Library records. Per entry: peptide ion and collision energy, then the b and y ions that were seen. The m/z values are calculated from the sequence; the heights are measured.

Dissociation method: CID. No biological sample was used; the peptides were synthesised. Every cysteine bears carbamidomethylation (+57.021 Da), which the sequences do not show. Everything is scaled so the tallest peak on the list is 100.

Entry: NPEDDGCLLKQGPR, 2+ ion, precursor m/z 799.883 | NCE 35
1424.647:2 = b13
1387.663:9 = y12
1327.595:4 = b12
1270.573:9 = b11
1258.621:33 = y11
1143.594:39 = y10
1142.515:4 = b10
1028.567:92 = y9
1014.420:16 = b9
971.545:10 = y8
901.336:8 = b8
811.515:18 = y7
788.252:4 = b7
742.862:100 = y13^2
712.827:3 = b13^2
698.431:29 = y6
694.335:22 = y12^2
664.301:2 = b12^2
635.790:2 = b11^2
629.814:28 = y11^2
628.221:4 = b6
585.347:50 = y5
572.301:32 = y10^2
571.199:33 = b5
514.787:23 = y9^2
486.276:2 = y8^2
457.252:46 = y4
456.173:12 = b4
341.146:8 = b3
329.193:18 = y3
272.172:5 = y2

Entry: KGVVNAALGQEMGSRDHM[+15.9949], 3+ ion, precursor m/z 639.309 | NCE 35
1198.625:1 = b12
1163.457:5 = y10
1067.584:13 = b11
978.377:10 = y8
938.542:9 = b10
894.412:100 = y17^2
875.936:74 = b17^2
865.901:12 = y16^2
849.334:21 = y7
816.367:23 = y15^2
810.483:7 = b9
807.407:42 = b16^2
766.833:28 = y14^2
753.462:28 = b8
749.893:8 = b15^2
718.294:34 = y6
709.811:14 = y13^2
674.293:11 = y12^2
661.272:7 = y5
628.327:2 = b13^2
599.816:3 = b12^2
582.232:16 = y10^2
574.240:3 = y4
569.341:10 = b6
553.721:4 = y9^2
534.296:7 = b11^2
498.303:2 = b5
489.692:4 = y8^2
469.775:4 = b10^2
425.171:12 = y7^2
418.139:3 = y3
405.745:3 = b9^2
384.261:6 = b4
377.235:1 = b8^2
359.650:6 = y6^2
303.112:6 = y2
285.192:5 = b3
249.655:1 = b5^2
186.124:2 = b2

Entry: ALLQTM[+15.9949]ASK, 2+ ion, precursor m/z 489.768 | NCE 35
832.423:6 = b8
794.408:71 = y7
745.391:6 = b7
681.324:51 = y6
674.354:5 = b6
553.265:33 = y5
527.319:3 = b5
454.250:10 = y8^2
452.217:8 = y4
426.271:9 = b4
397.707:100 = y7^2
341.165:1 = y6^2
305.182:7 = y3
298.213:16 = b3
234.145:5 = y2
185.128:22 = b2
147.113:1 = y1